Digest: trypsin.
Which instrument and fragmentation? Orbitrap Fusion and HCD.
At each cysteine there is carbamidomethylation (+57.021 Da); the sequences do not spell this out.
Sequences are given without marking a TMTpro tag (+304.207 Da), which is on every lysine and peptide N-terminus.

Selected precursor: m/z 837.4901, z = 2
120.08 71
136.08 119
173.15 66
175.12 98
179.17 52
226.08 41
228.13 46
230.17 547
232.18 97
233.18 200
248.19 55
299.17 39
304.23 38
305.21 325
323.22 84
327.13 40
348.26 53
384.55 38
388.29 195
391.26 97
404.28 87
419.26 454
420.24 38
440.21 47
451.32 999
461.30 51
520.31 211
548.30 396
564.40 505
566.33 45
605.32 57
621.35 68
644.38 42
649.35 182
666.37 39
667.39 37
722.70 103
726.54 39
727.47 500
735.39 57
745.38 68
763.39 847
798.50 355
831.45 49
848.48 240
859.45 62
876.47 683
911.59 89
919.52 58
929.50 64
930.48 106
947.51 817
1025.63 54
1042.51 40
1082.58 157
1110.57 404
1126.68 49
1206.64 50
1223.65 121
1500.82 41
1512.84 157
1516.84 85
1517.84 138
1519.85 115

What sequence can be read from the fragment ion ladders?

Taking the precursor at m/z 837.4901 with its charge of 2+, we get a neutral mass of 1672.966 Da.

Here is the y series, read from the C-terminus and starting from water plus a proton (19.018):
y1 451.32: +432.30 = K(+304.21)
y2 564.40: +113.08 = L/I
y3 727.47: +163.07 = Y
y4 798.50: +71.03 = A
y5 911.59: +113.09 = L/I
y6 1025.63: +114.04 = N
y7 1126.68: +101.05 = T
From the final y ion to the whole peptide (MH+): 547.29 = a mass that would fit D + Q, or E + N, or G + W, after taking off the terminal +304.21

b series, read from the N-terminus, starting from a proton (1.007):
b1 419.26: +418.25 = N with the terminal +304.21
b2 548.30: +129.04 = E
b3 649.35: +101.05 = T
b4 763.39: +114.04 = N
b5 876.47: +113.08 = L/I
b6 947.51: +71.04 = A
b7 1110.57: +163.06 = Y
b8 1223.65: +113.08 = L/I
From the last b ion up to MH+ less water: 432.31 = K(+304.21)

NETNLAYLK, calculated mass 1672.965 Da, is the peptide that was matched. Caveat: nothing in these steps tells L from I.

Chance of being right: 99%
Ion assignments: y1 = 451.32 | b4 = 763.39 | b6 = 947.51 | b5 = 876.47 | y2 = 564.40 | y3 = 727.47 | b1 = 419.26 | b7 = 1110.57 | b2 = 548.30 | y4 = 798.50 | intact tag = 305.21 | a5 = 848.48 | a2 = 520.31 | b3 = 649.35 | a7 = 1082.58 | b8 = 1223.65 | immonium Y = 136.08 | b6-NH3 = 930.48 | a1 = 391.26 | y5 = 911.59 | a3 = 621.35 | b4-H2O = 745.38 | b6-H2O = 929.50 | b5-NH3 = 859.45 | a6 = 919.52 | a4 = 735.39 | y6 = 1025.63 | b8-NH3 = 1206.64 | y7 = 1126.68 | NL internal = 228.13 | NLA internal = 299.17